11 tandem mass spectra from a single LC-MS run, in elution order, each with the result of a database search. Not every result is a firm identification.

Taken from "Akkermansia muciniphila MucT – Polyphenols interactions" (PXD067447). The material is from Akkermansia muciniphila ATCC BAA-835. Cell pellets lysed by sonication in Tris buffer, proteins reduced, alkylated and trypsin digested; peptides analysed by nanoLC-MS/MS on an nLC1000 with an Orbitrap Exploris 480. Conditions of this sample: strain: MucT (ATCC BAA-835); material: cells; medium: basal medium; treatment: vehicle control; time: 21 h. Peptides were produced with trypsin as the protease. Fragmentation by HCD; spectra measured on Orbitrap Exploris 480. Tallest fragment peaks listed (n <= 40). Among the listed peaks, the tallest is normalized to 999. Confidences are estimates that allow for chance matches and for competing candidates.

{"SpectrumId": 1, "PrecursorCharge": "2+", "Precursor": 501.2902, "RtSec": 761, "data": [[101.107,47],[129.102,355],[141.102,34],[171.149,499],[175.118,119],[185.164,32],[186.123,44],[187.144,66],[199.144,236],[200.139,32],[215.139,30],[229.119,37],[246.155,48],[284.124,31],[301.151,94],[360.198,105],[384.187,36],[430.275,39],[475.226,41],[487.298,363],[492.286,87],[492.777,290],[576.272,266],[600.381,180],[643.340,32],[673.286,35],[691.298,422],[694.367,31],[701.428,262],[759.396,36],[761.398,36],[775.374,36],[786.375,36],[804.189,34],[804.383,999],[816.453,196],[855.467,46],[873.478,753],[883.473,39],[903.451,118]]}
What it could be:
  KGDTLGAIAR [firm, 99%]
Peak assignments: 175.118 (y1) | 246.155 (y2) | 430.275 (y4) | 487.298 (y5) | 600.381 (y6) | 701.428 (y7) | 816.453 (y8) | 873.478 (y9) | 186.123 (b2) | 301.151 (b3) | 643.340 (b7) | 855.467 (y9-H2O) | 284.124 (b3-NH3) | 384.187 (b4-H2O) | 101.107 (a1) | 492.286 (prec-H2O^2) | 492.777 (prec-NH3^2) | 187.144 (int(TL-CO)) | 215.139 (int(TL))
Apparently also in the isolation window: VVLDTDNAR (2+, m/z 501.76): 199.144 (b2) | 360.198 (y3) | 475.226 (y4) | 576.272 (y5) | 691.298 (y6) | 804.383 (y7) | 903.451 (y8)

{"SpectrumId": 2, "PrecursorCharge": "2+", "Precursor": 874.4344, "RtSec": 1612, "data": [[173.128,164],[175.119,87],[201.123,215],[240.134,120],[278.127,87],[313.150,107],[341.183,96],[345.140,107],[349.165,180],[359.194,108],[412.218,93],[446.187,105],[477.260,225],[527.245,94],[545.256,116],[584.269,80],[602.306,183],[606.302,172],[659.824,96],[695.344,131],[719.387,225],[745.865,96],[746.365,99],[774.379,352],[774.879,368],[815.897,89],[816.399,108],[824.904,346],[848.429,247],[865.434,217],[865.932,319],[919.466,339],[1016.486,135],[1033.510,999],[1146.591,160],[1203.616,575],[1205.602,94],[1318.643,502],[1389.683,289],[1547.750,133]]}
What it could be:
  VTGTADGINAELEKACR [firm, 99%]
Peak assignments: 175.119 (y1) | 278.127 (y2) | 349.165 (y3) | 477.260 (y4) | 606.302 (y5) | 719.387 (y6) | 848.429 (y7) | 919.466 (y8) | 1033.510 (y9) | 1146.591 (y10) | 1203.616 (y11) | 602.306 (y11^2) | 1318.643 (y12) | 659.824 (y12^2) | 1389.683 (y13) | 695.344 (y13^2) | 745.865 (y14^2) | 1547.750 (y15) | 774.379 (y15^2) | 824.904 (y16^2) | 201.123 (b2) | 359.194 (b4) | 545.256 (b6) | 1016.486 (y9-NH3) | 815.897 (y16-H2O^2) | 240.134 (b3-H2O) | 341.183 (b4-H2O) | 412.218 (b5-H2O) | 527.245 (b6-H2O) | 584.269 (b7-H2O) | 173.128 (a2) | 865.434 (prec-H2O^2) | 345.140 (int(GTAD)) | 746.365 (y14^2+i) | 774.879 (y15^2+i) | 816.399 (y16-H2O^2+i) | 865.932 (prec-H2O^2+i)

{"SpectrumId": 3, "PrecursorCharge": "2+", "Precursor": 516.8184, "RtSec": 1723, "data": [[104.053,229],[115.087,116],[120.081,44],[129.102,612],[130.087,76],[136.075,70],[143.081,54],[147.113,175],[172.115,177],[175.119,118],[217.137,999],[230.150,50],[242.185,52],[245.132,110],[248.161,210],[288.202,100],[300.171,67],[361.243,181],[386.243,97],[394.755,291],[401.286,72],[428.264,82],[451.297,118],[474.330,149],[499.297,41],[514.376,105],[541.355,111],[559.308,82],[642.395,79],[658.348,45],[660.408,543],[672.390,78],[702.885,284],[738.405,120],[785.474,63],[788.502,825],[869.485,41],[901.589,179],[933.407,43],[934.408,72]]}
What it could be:
  MIKWILTK [firm, 99%]
Peak assignments: 147.113 (y1) | 248.161 (y2) | 361.243 (y3) | 474.330 (y4) | 660.408 (y5) | 788.502 (y6) | 394.755 (y6^2) | 901.589 (y7) | 451.297 (y7^2) | 245.132 (b2) | 559.308 (b4) | 672.390 (b5) | 785.474 (b6) | 129.102 (y1-H2O) | 130.087 (y1-NH3) | 230.150 (y2-H2O) | 642.395 (y5-H2O) | 386.243 (y6-NH3^2) | 217.137 (a2) | 242.185 (int(IK)) | 300.171 (int(WI)) | 428.264 (int(IKW)) | 104.053 (immonium M)

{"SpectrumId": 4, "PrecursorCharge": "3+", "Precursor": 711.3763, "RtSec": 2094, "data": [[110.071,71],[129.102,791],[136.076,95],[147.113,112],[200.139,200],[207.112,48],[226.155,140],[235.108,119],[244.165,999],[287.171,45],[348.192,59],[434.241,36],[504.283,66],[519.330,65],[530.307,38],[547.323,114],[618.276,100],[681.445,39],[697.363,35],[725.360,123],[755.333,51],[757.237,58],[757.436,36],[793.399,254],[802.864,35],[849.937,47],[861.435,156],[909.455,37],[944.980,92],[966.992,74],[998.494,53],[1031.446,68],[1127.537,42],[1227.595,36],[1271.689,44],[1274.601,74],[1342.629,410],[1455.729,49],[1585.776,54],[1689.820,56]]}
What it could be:
  AKSFLPTIFEHPYEIDPK [firm, 99%]
Peak assignments: 147.113 (y1) | 244.165 (y2) | 861.435 (y7) | 998.494 (y8) | 1127.537 (y9) | 1274.601 (y10) | 1585.776 (y13) | 793.399 (y13^2) | 849.937 (y14^2) | 966.992 (y16^2) | 200.139 (b2) | 287.171 (b3) | 434.241 (b4) | 547.323 (b5) | 944.980 (b16^2) | 129.102 (y1-H2O) | 226.155 (y2-H2O) | 519.330 (a5) | 207.112 (int(SF-CO)) | 235.108 (int(SF)) | 348.192 (int(SFL)) | 618.276 (int(PYEID)) | 725.360 (int(PTIFEH)) | 110.071 (immonium H) | 136.076 (immonium Y)

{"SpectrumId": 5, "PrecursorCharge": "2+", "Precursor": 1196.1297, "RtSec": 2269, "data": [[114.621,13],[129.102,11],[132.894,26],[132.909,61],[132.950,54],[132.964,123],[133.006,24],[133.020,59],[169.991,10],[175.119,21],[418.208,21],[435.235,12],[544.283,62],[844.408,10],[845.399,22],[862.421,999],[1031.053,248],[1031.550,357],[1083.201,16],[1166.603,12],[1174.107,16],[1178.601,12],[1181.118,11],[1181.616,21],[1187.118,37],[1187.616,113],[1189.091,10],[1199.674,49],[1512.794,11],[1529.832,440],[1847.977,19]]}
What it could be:
  SKDGRPVTLYILADPWGSPYR [good, 90%]
Peak assignments: 175.119 (y1) | 435.235 (y3) | 862.421 (y7) | 1847.977 (y16) | 1031.053 (y18^2) | 544.283 (b5) | 1529.832 (b14) | 418.208 (y3-NH3) | 844.408 (y7-H2O) | 845.399 (y7-NH3) | 1512.794 (b14-NH3) | 1187.118 (prec-H2O^2) | 1187.616 (prec-NH3^2) | 1031.550 (y18^2+i)

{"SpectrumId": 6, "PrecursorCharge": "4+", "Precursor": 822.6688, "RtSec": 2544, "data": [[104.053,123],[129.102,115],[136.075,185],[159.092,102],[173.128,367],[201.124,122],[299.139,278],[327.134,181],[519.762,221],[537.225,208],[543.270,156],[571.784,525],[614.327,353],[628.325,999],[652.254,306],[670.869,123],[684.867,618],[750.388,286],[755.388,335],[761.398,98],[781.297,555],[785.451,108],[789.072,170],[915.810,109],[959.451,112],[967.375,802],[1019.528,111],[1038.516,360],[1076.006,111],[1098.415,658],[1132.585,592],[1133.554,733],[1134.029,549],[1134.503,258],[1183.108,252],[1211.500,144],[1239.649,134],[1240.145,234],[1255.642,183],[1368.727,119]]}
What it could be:
  YYAQQGVITPEMEFVAIRENLGREQAFK [tentative, 60%]
  other [tentative, 40%]
Peak assignments: 1019.528 (y17^2) | 1132.585 (y19^2) | 755.388 (y19^3) | 1183.108 (y20^2) | 789.072 (y20^3) | 1239.649 (y21^2) | 327.134 (b2) | 1255.642 (b22^2) | 129.102 (y1-H2O) | 761.398 (y6-NH3) | 299.139 (a2) | 104.053 (immonium M) | 136.075 (immonium Y) | 1240.145 (y21^2+i)
Apparently also in the isolation window: TVDSFHRELGLIMWEDCGMAR (3+, m/z 822.72): 201.124 (b2) | 537.225 (y5) | 652.254 (y6) | 781.297 (y7) | 967.375 (y8) | 1098.415 (y9) | 1211.500 (y10) | 1368.727 (b12)

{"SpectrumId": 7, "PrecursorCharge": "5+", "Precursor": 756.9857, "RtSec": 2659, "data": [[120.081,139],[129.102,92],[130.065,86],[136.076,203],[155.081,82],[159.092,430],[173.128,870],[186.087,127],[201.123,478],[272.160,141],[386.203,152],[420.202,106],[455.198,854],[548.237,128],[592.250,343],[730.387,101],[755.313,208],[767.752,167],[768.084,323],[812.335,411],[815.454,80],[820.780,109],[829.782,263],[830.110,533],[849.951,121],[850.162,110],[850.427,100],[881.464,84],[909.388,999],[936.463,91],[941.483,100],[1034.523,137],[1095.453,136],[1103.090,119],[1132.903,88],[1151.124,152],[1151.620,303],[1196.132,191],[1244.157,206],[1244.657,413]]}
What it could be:
  TVANPPLIFNVNWFRKDKNGNFIWPGYGDNMR [good, 90%]
Peak assignments: 420.202 (y3) | 592.250 (y5) | 755.313 (y6) | 812.335 (y7) | 909.388 (y8) | 455.198 (y8^2) | 548.237 (y9^2) | 201.123 (b2) | 272.160 (b3) | 386.203 (b4) | 173.128 (a2) | 155.081 (int(PG)) | 186.087 (int(AN)) | 120.081 (immonium F) | 136.076 (immonium Y) | 159.092 (immonium W)

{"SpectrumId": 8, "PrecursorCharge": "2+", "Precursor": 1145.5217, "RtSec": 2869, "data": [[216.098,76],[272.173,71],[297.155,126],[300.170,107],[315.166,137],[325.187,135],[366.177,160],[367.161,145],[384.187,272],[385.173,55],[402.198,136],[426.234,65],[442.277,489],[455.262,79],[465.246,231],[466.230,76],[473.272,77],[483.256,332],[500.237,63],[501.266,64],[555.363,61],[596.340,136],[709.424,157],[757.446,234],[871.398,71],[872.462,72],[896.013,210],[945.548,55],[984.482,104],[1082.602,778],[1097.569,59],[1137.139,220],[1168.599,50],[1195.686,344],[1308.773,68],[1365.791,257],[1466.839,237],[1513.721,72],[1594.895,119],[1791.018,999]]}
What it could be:
  LWMQSMTDEAILNAWHGMR [good, 90%]
Peak assignments: 500.237 (y4) | 871.398 (y7) | 984.482 (y8) | 1097.569 (y9) | 1168.599 (y10) | 1513.721 (y13) | 300.170 (b2) | 272.173 (a2)
Apparently also in the isolation window: QSVSVPVQTGILPIDAMIPIGR (2+, m/z 1146.14): 216.098 (b2) | 315.166 (b3) | 402.198 (b4) | 442.277 (y4) | 501.266 (b5) | 555.363 (y5) | 872.462 (y8) | 1082.602 (y10) | 1195.686 (y11) | 1308.773 (y12) | 1365.791 (y13) | 1466.839 (y14) | 1594.895 (y15) | 1791.018 (y17)

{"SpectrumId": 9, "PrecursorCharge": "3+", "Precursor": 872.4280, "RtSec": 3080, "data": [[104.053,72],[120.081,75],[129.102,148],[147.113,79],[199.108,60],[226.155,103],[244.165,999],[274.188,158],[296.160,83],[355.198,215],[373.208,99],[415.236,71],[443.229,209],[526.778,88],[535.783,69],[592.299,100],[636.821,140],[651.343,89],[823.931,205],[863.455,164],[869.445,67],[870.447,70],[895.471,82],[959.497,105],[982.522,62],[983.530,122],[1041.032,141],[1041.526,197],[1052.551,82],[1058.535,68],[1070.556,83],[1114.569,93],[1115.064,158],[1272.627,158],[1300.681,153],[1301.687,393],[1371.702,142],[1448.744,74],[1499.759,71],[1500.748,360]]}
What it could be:
  GMAQFYQACLGLDELRVFPSDVR [tentative, 60%]
  other [tentative, 40%]
Peak assignments: 274.188 (y2) | 895.471 (y16^2) | 959.497 (y17^2) | 1041.032 (y18^2) | 1114.569 (y19^2) | 104.053 (immonium M) | 120.081 (immonium F) | 1041.526 (y18^2+i) | 1115.064 (y19^2+i)

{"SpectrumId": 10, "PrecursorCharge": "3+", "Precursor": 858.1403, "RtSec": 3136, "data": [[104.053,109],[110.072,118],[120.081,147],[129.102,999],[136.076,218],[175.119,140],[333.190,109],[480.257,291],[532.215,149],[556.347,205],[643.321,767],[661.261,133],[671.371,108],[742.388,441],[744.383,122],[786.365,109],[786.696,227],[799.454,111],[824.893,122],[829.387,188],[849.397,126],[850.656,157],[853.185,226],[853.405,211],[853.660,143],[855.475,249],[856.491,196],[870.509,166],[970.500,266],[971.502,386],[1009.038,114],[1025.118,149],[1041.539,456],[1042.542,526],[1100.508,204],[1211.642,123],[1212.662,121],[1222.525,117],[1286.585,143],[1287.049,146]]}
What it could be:
  LSNIFSHILYQCGLIAKDPLAAGK [tentative, 60%]
  other [tentative, 40%]
Peak assignments: 556.347 (y6) | 671.371 (y7) | 870.509 (y9) | 1009.038 (b18^2) | 129.102 (y1-H2O) | 110.072 (immonium H) | 120.081 (immonium F) | 136.076 (immonium Y)

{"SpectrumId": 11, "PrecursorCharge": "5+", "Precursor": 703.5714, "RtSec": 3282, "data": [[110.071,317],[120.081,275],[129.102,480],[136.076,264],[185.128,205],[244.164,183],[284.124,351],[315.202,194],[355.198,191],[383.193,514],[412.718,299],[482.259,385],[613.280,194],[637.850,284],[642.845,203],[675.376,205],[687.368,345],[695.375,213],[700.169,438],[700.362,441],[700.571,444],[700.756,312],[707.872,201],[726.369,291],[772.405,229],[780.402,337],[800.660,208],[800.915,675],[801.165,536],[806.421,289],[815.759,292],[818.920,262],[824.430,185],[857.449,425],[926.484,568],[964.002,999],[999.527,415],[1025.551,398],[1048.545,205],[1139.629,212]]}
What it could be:
  RIYLEMLEKEGMQPIREVVEFVHSLGDAPK [good, 90%]
Peak assignments: 244.164 (y2) | 315.202 (y3) | 687.368 (y7) | 824.430 (y8) | 412.718 (y8^2) | 675.376 (b5) | 806.421 (b6) | 1048.545 (b8) | 772.405 (b19^3) | 129.102 (y1-H2O) | 700.169 (prec-NH3^5) | 284.124 (int(DAP)) | 110.071 (immonium H) | 120.081 (immonium F) | 136.076 (immonium Y)